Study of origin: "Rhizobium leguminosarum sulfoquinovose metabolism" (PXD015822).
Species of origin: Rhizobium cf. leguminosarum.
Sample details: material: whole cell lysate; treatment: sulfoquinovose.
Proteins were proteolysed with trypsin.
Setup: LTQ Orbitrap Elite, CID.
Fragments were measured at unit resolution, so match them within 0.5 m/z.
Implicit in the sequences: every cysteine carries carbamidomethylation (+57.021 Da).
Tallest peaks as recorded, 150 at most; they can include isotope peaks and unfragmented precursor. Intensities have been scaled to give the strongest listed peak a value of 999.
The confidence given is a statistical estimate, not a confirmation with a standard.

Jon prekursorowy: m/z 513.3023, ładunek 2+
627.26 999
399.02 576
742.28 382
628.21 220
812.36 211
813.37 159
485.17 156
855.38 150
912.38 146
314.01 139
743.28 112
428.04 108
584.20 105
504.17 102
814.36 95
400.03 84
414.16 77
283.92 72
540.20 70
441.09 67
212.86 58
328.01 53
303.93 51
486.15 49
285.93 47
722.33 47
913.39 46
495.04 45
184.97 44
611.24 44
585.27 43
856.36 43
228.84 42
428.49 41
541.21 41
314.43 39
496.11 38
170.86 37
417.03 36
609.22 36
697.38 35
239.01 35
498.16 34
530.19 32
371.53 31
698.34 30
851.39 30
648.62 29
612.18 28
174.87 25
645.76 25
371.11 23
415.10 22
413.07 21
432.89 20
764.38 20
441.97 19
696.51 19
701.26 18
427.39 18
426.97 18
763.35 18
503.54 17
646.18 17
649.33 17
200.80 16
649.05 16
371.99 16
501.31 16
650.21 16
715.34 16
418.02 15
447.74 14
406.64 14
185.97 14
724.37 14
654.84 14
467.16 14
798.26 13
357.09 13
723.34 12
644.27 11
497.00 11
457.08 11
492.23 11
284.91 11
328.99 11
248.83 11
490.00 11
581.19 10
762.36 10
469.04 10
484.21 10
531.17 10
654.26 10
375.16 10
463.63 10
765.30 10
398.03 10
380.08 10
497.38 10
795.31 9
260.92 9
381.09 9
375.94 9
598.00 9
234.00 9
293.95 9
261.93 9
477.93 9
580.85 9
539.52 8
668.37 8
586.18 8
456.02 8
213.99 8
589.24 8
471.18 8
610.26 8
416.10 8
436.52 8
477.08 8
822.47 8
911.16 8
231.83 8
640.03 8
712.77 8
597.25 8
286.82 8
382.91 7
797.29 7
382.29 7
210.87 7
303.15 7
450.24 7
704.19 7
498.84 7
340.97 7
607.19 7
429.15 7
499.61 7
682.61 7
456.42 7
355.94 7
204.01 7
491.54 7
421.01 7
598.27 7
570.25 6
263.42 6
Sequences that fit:
- LGLDPLLER (prob. 0.99)
Modified residues: none
Precursor error: -1.6 ppm
Bonds covered: 8 of 8
Observed mass: 1024.590 Da
Assignments: y1+ at 174.87, y2+ at 303.93, y5++ at 314.01, a4+ at 371.11, b4+ at 399.02, b4+ isotope at 400.03, y3+ at 417.03, y7++ at 428.04, precursor-H2O++ at 504.17, y4+ at 530.19, y4+ isotope at 531.17, y5+ at 627.26, y5+ isotope at 628.21, b7+ at 722.33, b7+ isotope at 723.34, y6+ at 742.28, y6+ isotope at 743.28, b8+ at 851.39, y7+ at 855.38, y7+ isotope at 856.36, y8+ at 912.38, y8+ isotope at 913.39